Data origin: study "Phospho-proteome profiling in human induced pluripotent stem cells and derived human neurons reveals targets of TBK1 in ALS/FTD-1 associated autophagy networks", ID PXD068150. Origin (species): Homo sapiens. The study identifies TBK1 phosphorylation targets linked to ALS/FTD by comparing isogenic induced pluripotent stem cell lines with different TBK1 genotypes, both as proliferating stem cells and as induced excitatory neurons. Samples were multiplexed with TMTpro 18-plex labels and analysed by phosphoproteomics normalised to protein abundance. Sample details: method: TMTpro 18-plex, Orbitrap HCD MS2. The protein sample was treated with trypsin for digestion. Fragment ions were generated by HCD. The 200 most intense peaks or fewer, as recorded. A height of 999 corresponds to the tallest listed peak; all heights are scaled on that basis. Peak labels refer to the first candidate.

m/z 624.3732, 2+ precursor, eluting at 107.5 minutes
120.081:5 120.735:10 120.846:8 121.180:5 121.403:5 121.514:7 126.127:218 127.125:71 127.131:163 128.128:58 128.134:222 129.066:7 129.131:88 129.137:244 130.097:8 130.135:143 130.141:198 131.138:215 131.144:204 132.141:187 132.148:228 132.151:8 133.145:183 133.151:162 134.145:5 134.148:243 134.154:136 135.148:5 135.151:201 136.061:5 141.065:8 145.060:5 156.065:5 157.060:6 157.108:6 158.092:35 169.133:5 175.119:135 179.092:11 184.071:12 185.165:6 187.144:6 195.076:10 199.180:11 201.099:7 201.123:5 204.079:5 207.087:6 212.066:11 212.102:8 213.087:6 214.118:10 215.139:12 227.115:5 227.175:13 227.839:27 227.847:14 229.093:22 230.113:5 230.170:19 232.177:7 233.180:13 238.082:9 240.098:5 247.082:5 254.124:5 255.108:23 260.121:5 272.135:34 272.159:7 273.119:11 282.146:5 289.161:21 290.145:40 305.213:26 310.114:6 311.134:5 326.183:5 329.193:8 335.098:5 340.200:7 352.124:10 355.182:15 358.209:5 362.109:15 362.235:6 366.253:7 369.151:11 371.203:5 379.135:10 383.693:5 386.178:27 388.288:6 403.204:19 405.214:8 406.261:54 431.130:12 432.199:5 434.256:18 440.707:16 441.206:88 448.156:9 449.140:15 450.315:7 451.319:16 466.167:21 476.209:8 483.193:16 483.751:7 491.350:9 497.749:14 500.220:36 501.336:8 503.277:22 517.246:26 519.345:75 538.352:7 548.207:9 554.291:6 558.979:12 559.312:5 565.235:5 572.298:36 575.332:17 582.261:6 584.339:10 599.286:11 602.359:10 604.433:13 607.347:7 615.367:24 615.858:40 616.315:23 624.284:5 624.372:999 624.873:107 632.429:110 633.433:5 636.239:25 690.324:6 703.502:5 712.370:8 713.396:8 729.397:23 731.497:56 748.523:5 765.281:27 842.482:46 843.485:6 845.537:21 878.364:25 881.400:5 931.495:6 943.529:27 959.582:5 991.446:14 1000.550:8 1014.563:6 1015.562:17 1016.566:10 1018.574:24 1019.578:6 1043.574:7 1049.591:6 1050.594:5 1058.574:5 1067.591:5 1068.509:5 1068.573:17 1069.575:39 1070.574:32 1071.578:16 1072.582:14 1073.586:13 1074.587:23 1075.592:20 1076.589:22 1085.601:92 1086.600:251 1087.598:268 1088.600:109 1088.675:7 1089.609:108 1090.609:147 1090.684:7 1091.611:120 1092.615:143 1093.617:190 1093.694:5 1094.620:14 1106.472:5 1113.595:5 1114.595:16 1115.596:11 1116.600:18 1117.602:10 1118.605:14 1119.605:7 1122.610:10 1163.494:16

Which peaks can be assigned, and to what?
175.119: y1 +R, 289.161: y2 +N, 403.204: y3 +N, 517.246: y4 +N, 616.315: y5 +V, 729.397: y6 +L, 842.482: y7 +L, 406.261: b1 +(tmtpro)-T, 519.345: b2 +L, 632.429: b3 +L, 731.497: b4 +V, 845.537: b5 +N, 959.582: b6 +N, 157.108: y1-H2O, 158.092: y1-NH3, 272.135: y2-NH3, 386.178: y3-NH3, 500.220: y4-NH3, 599.286: y5-NH3, 712.370: y6-NH3, 501.336: b2-H2O, 491.350: a2, 604.433: a3, 703.502: a4, 615.367: parent-H2O(2+), 615.858: parent-NH3(2+), 624.372: parent(2+), 305.213: whole tag, 126.127: tag reporter, 127.125: tag reporter, 127.131: tag reporter, 128.128: tag reporter, 128.134: tag reporter, 129.131: tag reporter, 129.137: tag reporter, 130.135: tag reporter, 130.141: tag reporter, 131.138: tag reporter, 131.144: tag reporter, 132.141: tag reporter, 132.148: tag reporter, 132.151: tag reporter, 133.145: tag reporter, 133.151: tag reporter, 134.145: tag reporter, 134.148: tag reporter, 134.154: tag reporter, 135.148: tag reporter, 135.151: tag reporter, 624.873: parent(2+) 13C, 633.433: b3 13C, 843.485: y7 13C

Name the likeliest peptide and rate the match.
1. (tmtpro)-TLLVNNNR (confidence 99%)